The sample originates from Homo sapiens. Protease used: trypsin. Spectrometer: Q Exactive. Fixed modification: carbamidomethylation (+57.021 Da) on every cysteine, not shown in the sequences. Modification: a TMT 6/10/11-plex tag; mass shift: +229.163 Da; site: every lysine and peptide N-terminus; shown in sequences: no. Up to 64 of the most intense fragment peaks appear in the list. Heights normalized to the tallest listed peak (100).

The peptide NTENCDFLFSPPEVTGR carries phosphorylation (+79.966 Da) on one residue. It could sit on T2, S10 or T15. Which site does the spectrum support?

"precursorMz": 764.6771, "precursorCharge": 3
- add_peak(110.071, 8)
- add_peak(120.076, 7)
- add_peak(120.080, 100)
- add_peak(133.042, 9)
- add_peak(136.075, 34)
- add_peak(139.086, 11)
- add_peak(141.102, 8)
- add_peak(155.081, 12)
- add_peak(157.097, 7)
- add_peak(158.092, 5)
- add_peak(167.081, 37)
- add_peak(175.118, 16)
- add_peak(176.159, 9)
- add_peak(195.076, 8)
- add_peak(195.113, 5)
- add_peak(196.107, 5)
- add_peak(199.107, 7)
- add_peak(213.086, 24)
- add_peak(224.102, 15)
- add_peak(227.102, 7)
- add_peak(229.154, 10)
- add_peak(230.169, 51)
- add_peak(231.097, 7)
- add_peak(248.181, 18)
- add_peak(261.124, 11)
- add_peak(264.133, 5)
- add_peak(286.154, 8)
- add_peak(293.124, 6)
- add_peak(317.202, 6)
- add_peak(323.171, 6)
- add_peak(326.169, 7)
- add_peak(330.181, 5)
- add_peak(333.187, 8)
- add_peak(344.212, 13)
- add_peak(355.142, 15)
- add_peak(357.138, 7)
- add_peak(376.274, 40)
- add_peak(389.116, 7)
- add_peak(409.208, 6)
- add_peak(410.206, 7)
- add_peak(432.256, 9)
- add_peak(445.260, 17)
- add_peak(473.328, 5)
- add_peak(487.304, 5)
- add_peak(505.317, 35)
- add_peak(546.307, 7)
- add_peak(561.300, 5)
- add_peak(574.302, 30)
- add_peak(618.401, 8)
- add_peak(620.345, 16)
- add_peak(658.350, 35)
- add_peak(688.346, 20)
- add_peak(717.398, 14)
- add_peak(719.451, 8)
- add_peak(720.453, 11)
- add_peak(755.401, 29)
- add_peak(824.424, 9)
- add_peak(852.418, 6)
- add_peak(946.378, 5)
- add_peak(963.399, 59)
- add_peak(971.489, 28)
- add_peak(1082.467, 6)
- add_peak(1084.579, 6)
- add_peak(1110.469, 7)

Answer: S10 (NTENCDFLFS[Phospho]PPEVTGR). Evidence: y4 at 432.256, y6 at 658.350 and y7 at 755.401. Fits S10. Does not fit T15. There is a fit between b3 at 574.302, b4 at 688.346 and b6 at 963.399 and S10, and none between b3 at 574.302, b4 at 688.346 and b6 at 963.399 and T2.

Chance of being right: 99%
Ions assigned:
ion	m/z
imm(F)	120.080
b6	963.399
tag ion	230.169
y6	658.350
b3	574.302
y7	755.401
y9-H3PO4	971.489
int(TE-H2O)	213.086
b4	688.346
b2	445.260
y1	175.118
b1	344.212
imm(C(cam))	133.042
y8-H3PO4	824.424
y4	432.256
y3	333.187
int(PE)	227.102
int(TE)	231.097
a3	546.307
b7	1110.469
int(PE-CO)	199.107
int(PEV)	326.169
y10-H3PO4	1084.579
a7	1082.467
y1-NH3	158.092
int(PP)	195.113
b6-NH3	946.378
y5	561.300